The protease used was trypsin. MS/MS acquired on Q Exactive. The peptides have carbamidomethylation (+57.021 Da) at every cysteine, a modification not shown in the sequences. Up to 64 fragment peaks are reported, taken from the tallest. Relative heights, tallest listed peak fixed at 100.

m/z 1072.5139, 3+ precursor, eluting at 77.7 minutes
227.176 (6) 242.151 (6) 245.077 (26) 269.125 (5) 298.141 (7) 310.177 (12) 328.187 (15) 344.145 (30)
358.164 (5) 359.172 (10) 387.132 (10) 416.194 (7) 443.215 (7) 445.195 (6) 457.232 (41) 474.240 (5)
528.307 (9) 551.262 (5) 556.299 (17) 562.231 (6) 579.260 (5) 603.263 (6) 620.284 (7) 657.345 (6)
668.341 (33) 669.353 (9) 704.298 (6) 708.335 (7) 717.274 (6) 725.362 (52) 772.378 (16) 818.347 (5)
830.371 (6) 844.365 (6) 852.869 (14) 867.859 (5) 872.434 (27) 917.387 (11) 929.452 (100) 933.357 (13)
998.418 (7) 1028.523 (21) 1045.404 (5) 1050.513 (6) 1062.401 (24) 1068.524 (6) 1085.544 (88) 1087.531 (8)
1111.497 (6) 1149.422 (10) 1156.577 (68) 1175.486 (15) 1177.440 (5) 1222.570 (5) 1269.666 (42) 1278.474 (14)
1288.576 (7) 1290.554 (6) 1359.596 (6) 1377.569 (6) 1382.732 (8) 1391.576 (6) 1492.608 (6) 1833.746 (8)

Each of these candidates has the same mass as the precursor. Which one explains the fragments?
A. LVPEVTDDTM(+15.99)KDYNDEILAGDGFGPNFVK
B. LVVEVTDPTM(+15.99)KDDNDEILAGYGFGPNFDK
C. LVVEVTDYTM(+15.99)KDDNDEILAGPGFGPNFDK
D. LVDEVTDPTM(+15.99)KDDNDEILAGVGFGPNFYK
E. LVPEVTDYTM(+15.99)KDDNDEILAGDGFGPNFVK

Best fit: D

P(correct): 0.90
Assignments:
| m/z | ion |
|---|---|
| 227.176 | int(IL) |
| 242.151 | int(LAG) |
| 245.077 | int(DE) |
| 269.125 | int(GPN) |
| 310.177 | y2 |
| 328.187 | b3 |
| 344.145 | int(VDE) |
| 359.172 | int(PNF) |
| 416.194 | int(FGPN) |
| 443.215 | int(VDEV) |
| 445.195 | int(DEVT) |
| 457.232 | b4 |
| 474.240 | int(PTM(+15.99)K) |
| 528.307 | a5 |
| 556.299 | b5 |
| 657.345 | b6 |
| 668.341 | y5 |
| 708.335 | y6-17 |
| 725.362 | y6 |
| 772.378 | b7 |
| 852.869 | b15^2 |
| 872.434 | y7 |
| 917.387 | b16^2 |
| 929.452 | y8 |
| 1028.523 | y9 |
| 1068.524 | y10-17 |
| 1085.544 | y10 |
| 1156.577 | y11 |
| 1222.570 | y22^2 |
| 1269.666 | y12 |